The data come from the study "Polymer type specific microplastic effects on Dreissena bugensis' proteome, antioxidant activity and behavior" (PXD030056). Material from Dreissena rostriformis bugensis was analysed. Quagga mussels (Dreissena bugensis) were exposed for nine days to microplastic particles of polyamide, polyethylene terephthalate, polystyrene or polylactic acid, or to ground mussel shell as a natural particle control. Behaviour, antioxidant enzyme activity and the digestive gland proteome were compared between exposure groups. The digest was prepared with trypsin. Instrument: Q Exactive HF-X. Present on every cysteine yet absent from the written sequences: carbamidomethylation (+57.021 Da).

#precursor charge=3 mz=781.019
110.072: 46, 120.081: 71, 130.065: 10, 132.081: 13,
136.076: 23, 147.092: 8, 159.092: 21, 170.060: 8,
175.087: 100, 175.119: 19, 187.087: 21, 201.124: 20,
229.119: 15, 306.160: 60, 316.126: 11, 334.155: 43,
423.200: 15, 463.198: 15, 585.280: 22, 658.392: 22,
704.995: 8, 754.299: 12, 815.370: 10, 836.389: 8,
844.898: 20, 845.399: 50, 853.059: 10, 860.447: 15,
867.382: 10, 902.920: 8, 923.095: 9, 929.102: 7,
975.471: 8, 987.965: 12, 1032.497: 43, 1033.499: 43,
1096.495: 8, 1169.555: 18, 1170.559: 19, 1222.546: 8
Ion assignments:
y1	175.119
y5	658.392
y7	860.447
y8	975.471
y9	1032.497
y10	1169.555
y10^2	585.280
y15^2	844.898
y15-17^2	836.389
int EHGV	423.200
imm. H	110.072
imm. Y	136.076
y9 isotope	1033.499
y10 isotope	1170.559
Putative peptide: DEHGVDPTGTYHGDSDLQLER
Probability correct: 0.90
Modified residues: none | Elemental formula: C97H145N29O39 | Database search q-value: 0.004 | Source protein: Tubulin beta chain (DPMN_133146, A0A9D4FWF6) | Residues: 26-46 | Precursor neutral mass: 2340.035 Da | Termini: one end was not made by the enzyme | Order taken from the database: D1-D6, P7-Y11, S15-D16, L17-E20